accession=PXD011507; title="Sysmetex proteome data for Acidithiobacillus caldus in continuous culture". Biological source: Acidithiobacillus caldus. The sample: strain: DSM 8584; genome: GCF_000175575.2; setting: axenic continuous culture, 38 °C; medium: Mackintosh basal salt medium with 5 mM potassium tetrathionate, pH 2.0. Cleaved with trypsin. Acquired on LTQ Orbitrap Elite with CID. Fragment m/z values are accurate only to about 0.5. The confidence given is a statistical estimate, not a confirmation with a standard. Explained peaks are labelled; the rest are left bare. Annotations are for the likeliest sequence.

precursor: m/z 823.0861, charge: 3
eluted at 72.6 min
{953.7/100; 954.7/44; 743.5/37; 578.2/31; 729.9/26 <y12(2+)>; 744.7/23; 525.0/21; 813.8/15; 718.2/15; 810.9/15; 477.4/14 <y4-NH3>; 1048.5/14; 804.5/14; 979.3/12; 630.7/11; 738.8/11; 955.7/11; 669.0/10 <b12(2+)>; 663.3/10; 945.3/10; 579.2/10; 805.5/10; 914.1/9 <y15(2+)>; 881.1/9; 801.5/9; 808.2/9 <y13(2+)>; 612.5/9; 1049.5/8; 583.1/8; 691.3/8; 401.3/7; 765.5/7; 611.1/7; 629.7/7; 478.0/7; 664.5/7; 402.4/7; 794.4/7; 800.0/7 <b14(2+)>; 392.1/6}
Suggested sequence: DIDLLAPDREVVFDYDPAYLK - tentative, 60%
Observed mass: 2466.236 Da